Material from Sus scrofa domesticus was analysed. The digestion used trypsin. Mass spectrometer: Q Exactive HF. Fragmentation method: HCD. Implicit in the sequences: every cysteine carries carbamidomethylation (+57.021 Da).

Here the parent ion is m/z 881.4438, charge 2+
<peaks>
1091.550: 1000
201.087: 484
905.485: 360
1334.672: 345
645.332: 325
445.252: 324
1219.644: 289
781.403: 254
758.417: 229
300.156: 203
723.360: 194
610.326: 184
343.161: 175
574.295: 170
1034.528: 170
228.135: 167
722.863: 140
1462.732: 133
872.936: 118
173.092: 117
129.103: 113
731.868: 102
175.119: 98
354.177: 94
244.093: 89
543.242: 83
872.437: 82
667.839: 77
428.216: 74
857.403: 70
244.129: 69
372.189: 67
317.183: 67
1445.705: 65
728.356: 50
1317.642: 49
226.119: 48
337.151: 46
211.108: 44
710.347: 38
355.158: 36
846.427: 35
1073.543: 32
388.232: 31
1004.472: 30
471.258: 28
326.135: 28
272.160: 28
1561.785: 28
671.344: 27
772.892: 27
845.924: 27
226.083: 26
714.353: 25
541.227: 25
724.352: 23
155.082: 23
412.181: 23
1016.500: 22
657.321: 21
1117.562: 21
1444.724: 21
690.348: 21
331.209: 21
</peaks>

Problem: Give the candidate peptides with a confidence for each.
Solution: AEVQDKGEFLAEGGGVR
Conf.: 99%
Alternative assignments: none

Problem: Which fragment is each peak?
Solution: y1+ +R at 175.119; y3+ +GV at 331.209; y4+ +G at 388.232; y5+ +G at 445.252; y6+ +E at 574.295; y7+ +A at 645.332; y8+ +L at 758.417; y9+ +F at 905.485; y10+ +E at 1034.528; y11+ +G at 1091.550; y12+ +K at 1219.644; y12++ at 610.326; y13+ +D at 1334.672; y13++ at 667.839; y14+ +Q at 1462.732; y14++ at 731.868; y15++ +V at 781.403; y16++ +E at 845.924; b2+ +AE at 201.087; b3+ +V at 300.156; b4+ +Q at 428.216; b5+ +D at 543.242; b7+ +KG at 728.356; b8+ +E at 857.403; b9+ +F at 1004.472; b10+ +L at 1117.562; b12+ +AE at 1317.642; y11-H2O+ at 1073.543; y14-H2O+ at 1444.724; y14-NH3+ at 1445.705; y14-H2O++ at 722.863; y14-NH3++ at 723.360; y15-NH3++ at 772.892; b7-H2O+ at 710.347; a2+ at 173.092; a3+ at 272.160; prec-H2O++ at 872.437; prec-NH3++ at 872.936; int(VQ) at 228.135; int(QD) at 244.093; int(DK) at 244.129; int(VQD) at 343.161; int(QDK) at 372.189; int(VQDK) at 471.258; y16++ isotope at 846.427

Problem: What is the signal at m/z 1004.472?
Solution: m/z 1004.472, ion b9+, the first 9 residues (AEVQDKGEF), charge 1+.

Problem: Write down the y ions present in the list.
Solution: y1, y3, y4, y5, y6, y7, y8, y9, y10, y11, y12, y13, y14, y15 and y16.

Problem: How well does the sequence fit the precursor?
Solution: The m/z should be 881.4419 in theory, so the error is +2.1 ppm.